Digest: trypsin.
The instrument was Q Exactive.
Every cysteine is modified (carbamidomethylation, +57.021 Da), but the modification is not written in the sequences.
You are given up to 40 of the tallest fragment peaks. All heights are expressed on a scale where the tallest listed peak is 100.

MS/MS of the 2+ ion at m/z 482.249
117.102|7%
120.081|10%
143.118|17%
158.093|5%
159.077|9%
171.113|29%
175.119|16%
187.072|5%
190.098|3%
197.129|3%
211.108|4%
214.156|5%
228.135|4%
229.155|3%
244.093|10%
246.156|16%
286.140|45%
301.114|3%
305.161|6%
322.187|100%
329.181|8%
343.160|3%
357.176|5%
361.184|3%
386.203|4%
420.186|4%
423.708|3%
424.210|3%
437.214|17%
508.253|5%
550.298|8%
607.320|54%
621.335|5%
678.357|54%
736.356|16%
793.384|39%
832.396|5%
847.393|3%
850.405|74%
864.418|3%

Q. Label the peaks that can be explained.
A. 175.119 [y1 +R], 322.187 [y2 +F], 437.214 [y3 +D], 550.298 [y4 +I], 607.320 [y5 +G], 678.357 [y6 +A], 793.384 [y7 +D], 850.405 [y8 +G], 171.113 [b2 +LG], 286.140 [b3 +D], 357.176 [b4 +A], 158.093 [y1-NH3], 305.161 [y2-NH3], 420.186 [y3-NH3], 832.396 [y8-H2O], 143.118 [a2], 329.181 [a4], 159.077 [int DA-CO], 187.072 [int DA], 244.093 [int GDA], 301.114 [int GDAG], 120.081 [F immonium]

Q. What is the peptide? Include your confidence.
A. LGDAGIDFR - 0.99

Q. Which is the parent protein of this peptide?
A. Non-ribosomal peptide synthetase, putative (BTH_I2417, Q2SVW1, Burkholderia thailandensis), residues 37 to 45.

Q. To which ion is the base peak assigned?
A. The signal at m/z 322.187 is annotated y2: the last 2 residues (FR), charge 1+.